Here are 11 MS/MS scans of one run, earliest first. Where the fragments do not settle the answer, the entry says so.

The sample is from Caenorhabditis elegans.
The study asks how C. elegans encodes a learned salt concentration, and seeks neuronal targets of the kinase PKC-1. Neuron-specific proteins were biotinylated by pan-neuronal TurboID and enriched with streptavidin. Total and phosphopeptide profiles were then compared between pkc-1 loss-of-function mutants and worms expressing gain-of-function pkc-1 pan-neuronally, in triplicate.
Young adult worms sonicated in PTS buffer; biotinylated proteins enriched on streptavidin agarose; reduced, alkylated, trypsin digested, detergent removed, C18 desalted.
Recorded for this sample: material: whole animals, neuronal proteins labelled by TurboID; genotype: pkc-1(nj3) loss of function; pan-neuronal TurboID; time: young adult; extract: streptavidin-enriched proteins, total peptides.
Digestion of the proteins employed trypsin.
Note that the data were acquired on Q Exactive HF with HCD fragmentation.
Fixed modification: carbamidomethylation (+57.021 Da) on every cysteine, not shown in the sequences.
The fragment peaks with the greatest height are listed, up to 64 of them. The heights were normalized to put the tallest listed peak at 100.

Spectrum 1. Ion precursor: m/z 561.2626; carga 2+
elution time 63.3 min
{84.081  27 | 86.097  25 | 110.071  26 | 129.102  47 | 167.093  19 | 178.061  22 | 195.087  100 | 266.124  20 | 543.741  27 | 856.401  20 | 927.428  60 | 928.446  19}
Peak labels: y7 at 856.401; y8 +A at 927.428; b2 +GH at 195.087; b3 +A at 266.124; a2 at 167.093; imm L/I at 86.097; imm H at 110.071
Peptide call: GHAYSITGCR (confidence 0.60)

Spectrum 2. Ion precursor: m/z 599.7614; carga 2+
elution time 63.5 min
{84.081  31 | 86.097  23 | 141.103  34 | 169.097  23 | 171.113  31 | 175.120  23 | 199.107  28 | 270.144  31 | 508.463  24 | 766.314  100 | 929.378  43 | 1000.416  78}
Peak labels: y1 +R at 175.120; y7 at 766.314; y8 +Y at 929.378; y9 +A at 1000.416; b2 +TP at 199.107; b3 +A at 270.144; a2 at 171.113; int(PA-28) at 141.103; int(PA) at 169.097
Peptide call: TPAYGSMDNSR (confidence 0.90)
Modifications: none
Molecular formula: C48H75N15O19S
Calculated monoisotopic mass: 1197.5084 Da
From protein: Transcription elongation factor SPT5 (spt-5, Q21338)

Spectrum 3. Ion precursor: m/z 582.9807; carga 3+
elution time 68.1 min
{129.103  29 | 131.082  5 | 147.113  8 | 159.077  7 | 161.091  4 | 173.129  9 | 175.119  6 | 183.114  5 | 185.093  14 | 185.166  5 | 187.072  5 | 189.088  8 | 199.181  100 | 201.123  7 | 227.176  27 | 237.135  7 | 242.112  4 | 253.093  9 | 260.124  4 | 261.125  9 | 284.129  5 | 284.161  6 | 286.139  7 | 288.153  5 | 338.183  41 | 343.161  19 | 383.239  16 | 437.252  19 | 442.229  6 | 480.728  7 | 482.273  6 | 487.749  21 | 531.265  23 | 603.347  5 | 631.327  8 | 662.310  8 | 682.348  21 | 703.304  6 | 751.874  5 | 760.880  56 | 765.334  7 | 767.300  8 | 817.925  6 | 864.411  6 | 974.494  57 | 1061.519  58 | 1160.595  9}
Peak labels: y1 +R at 175.119; y5 at 662.310; y8 +PSK at 974.494; y8(2+) at 487.749; y9 +S at 1061.519; y9(2+) at 531.265; y10 +V at 1160.595; y11(2+) +T at 631.327; y14(2+) +SAT at 760.880; b2 +LL at 227.176; y14-18(2+) at 751.874; a2 at 199.181; int(SA-28) at 131.082; int(SA) at 159.077; int(LS-28) at 173.129; int(LS-18) at 183.114; int(SP) at 185.093; int(LS) at 201.123; int(SAT-18) at 242.112; int(SAT) at 260.124; int(VSP) at 284.161; int(TVS) at 288.153
Peptide call: LLSATTVSPSKQETER (confidence 0.90)
Modifications: none
Molecular formula: C73H127N21O28
Calculated monoisotopic mass: 1745.9159 Da
From protein: Dolichyl-diphosphooligosaccharide--protein glycosyltransferase subunit 1 (ribo-1, Q9GZH4)

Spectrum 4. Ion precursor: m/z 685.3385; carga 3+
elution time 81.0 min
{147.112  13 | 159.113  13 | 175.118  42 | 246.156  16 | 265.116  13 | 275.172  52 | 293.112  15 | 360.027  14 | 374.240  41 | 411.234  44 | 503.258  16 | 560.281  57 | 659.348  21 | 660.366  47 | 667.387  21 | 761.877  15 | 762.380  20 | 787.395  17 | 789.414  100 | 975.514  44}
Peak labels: y1 +K at 147.112; y3 +GA at 275.172; y4 +V at 374.240; y7 +NTA at 660.366; y8 +E at 789.414; y10 +SV at 975.514; b8 at 787.395; int(YE-28) at 265.116; int(YE) at 293.112
Peptide call: VKDTANSAYESVENTAVGAK (confidence 0.90)
Modifications: none
Molecular formula: C86H140N24O34
Calculated monoisotopic mass: 2052.9964 Da
From protein: Plant Late Embryo Abundant (LEA) related (lea-1, H2FLL1)

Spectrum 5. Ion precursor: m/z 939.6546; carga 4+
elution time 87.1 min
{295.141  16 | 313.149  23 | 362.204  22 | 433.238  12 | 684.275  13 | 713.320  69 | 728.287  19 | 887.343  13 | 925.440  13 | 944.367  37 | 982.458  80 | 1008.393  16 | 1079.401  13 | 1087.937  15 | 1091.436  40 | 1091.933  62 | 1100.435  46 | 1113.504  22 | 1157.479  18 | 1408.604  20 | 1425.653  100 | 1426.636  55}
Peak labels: y3 +SQK at 362.204; y4 +A at 433.238; y8 at 925.440; y9 +G at 982.458; y10 +M at 1113.504; y13 +PSQ at 1425.653; y13(2+) at 713.320; b6 at 684.275; b16(2+) at 944.367; b17(2+) +Q at 1008.393; y13-17 at 1408.604; b19-18(2+) at 1100.435; b20-17(2+) at 1157.479; int(PSQ-18) at 295.141; int(PSQ) at 313.149
Peptide call: MVDSNHPDYSHECSIDQTTIPSQMGSNQYASQK (confidence 0.90)
Modifications: only the fixed ones
Molecular formula: C154H235N45O59S3
Calculated monoisotopic mass: 3754.5934 Da
From protein: Protein unc-87 (unc-87, P37806)

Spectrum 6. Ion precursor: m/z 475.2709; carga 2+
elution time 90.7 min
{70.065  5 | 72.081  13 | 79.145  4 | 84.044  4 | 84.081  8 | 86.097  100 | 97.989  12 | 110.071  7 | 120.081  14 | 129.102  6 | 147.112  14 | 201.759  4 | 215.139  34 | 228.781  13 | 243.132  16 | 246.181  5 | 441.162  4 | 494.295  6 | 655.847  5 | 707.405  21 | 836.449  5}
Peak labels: y1 +K at 147.112; y2 +V at 246.181; y4 +FT at 494.295; y6 +NV at 707.405; y7 +E at 836.449; b2 +LE at 243.132; y1-18 at 129.102; a2 at 215.139; imm V at 72.081; imm E-18 at 84.044; imm K-17 at 84.081; imm L/I at 86.097; imm F at 120.081
Peptide call: LENVFTVK (confidence 0.99)
Modifications: none
Molecular formula: C44H72N10O13
Calculated monoisotopic mass: 948.5280 Da
From protein: Signal transducer and activator of transcription 1 (sta-1, Q9NAD6)

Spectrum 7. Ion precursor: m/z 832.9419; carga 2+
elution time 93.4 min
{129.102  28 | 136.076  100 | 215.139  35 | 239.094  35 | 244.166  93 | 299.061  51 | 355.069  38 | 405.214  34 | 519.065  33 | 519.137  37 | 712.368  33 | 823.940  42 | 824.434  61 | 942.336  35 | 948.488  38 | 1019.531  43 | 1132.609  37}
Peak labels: y8 at 948.488; y9 +A at 1019.531; y10 +L at 1132.609; y12(2+) +YQ at 712.368; b3 +QLY at 405.214; y1-18 at 129.102; precursor-18(2+) at 823.940; precursor-17(2+) at 824.434; imm Y at 136.076
Peptide call: QLYQLAQEGFRPSK (confidence 0.90)
Modifications: none
Molecular formula: C75H117N21O22
Calculated monoisotopic mass: 1663.8682 Da
From protein: phenylalanine--tRNA ligase (fars-1, Q9GYS8)

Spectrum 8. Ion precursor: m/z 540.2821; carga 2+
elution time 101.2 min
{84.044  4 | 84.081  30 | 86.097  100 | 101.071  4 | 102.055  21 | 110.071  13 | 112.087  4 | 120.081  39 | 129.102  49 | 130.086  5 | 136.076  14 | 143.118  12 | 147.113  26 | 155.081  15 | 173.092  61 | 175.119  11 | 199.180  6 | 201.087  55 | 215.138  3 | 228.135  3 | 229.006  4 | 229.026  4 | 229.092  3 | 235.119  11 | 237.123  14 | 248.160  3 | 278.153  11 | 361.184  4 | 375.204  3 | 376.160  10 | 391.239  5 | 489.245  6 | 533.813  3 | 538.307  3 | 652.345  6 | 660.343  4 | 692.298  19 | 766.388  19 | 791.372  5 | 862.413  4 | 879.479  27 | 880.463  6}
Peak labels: y1 +K at 147.113; y2 +M at 278.153; y3 +L at 391.239; y4 +F at 538.307; y5 +N at 652.345; y6 +N at 766.388; y7 +L at 879.479; b2 +AE at 201.087; y1-18 at 129.102; y1-17 at 130.086; a2 at 173.092; int(LN) at 228.135; int(NN) at 229.092; int(NFL) at 375.204; int(NNF) at 376.160; int(LNNF) at 489.245; imm E-18 at 84.044; imm K-17 at 84.081; imm L/I at 86.097; imm E at 102.055; imm F at 120.081
Peptide call: AELNNFLMK (confidence 0.99)
Modifications: none
Molecular formula: C48H78N12O14S
Calculated monoisotopic mass: 1078.5481 Da
From protein: Small ribosomal subunit protein uS3 (rps-3, P48152)

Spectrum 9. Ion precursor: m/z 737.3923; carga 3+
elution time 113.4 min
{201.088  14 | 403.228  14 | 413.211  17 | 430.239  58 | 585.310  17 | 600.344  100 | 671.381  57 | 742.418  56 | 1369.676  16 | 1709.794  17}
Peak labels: y4 at 430.239; y6 +GI at 600.344; y7 +A at 671.381; y8 +A at 742.418; b12 at 1369.676; y4-17 at 413.211; int(AE) at 201.088
Peptide call: ATQYVHQLIDAEVAAGIPASR (confidence 0.90)
Modifications: none
Molecular formula: C97H156N28O31
Calculated monoisotopic mass: 2209.1491 Da
From protein: palmitoyl-protein hydrolase (ath-1, A0A061ACY0)

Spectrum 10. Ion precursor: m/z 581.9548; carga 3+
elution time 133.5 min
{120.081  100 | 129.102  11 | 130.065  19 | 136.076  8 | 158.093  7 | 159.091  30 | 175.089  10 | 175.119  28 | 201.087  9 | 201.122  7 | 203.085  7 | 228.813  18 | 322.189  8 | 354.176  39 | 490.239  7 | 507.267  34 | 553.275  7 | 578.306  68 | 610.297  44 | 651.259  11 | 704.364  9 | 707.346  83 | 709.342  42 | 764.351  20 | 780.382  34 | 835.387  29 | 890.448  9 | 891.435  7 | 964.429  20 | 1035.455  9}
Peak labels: y1 +R at 175.119; y5 at 553.275; y6 +G at 610.297; y7 +P at 707.346; y7(2+) at 354.176; y13(3+) at 490.239; b6 at 704.364; b7 +W at 890.448; y1-17 at 158.093; int(EA) at 201.087; imm F at 120.081; imm Y at 136.076; imm W at 159.091
Peptide call: KFDLEAWFPGSGAYR (confidence 0.90)
Modifications: none
Molecular formula: C83H114N20O22
Calculated monoisotopic mass: 1742.8417 Da
From protein: Probable serine--tRNA ligase, cytoplasmic (sars-1, Q18678)

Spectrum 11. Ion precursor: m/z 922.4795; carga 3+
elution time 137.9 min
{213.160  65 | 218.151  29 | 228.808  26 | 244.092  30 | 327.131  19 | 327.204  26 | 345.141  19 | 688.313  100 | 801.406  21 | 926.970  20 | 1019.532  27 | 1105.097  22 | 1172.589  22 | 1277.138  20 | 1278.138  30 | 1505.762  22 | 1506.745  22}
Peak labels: y2 +AK at 218.151; y6 at 688.313; y7 +L at 801.406; y10 +KQD at 1172.589; y13 +GIY at 1505.762; y16(2+) +LAY at 926.970; y23(2+) at 1277.138; b2 +IV at 213.160; b3 +N at 327.204; int(NE) at 244.092; int(NET-18) at 327.131; int(NET) at 345.141
Peptide call: IVNETTAIALAYGIYKQDLPEEDAK (confidence 0.90)
Modifications: none
Molecular formula: C124H197N29O42
Calculated monoisotopic mass: 2764.4171 Da
From protein: Heat shock protein 110 (hsp-110, Q05036)